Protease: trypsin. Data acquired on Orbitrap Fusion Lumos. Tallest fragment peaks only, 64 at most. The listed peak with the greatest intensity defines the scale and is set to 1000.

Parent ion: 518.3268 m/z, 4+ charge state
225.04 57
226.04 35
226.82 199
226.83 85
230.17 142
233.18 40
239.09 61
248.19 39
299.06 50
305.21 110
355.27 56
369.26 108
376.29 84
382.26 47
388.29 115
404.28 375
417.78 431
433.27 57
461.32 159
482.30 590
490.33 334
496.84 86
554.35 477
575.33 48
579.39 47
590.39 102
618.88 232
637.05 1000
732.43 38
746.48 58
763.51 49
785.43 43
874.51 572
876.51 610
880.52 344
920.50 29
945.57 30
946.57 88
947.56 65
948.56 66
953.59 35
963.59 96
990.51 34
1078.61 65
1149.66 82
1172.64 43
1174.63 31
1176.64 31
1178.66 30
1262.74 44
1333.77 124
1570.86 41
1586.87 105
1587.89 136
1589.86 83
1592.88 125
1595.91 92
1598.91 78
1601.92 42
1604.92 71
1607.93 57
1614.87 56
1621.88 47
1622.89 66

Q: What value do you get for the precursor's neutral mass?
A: The expression (m/z − 1.00728) × 4 evaluates to 2069.278 Da.

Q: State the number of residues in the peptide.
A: Peptide length = 11 residues.

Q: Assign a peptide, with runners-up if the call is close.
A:
* (+304.21)-K(+304.21)ALADEAGVK(+304.21)R: 99%

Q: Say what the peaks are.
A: 763.51 is y4, 382.26 is y4 2+, 417.78 is y5 2+, 963.59 is y6, 482.30 is y6 2+, 1078.61 is y7, 1149.66 is y8, 575.33 is y8 2+, 1262.74 is y9, 1333.77 is y10, 369.26 is b1 2+, 461.32 is b3 2+, 496.84 is b4 2+, 554.35 is b5 2+, 618.88 is b6 2+, 732.43 is b9 2+, 590.39 is y2-NH3, 746.48 is y4-NH3, 945.57 is y6-H2O, 946.57 is y6-NH3, 305.21 is intact tag

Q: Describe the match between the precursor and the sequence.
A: Theoretical m/z 518.3267; mass error +0.1 ppm.

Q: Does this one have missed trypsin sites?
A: The peptide has 2, after K1 and K10.

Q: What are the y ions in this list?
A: y4, y5, y6, y7, y8, y9 and y10.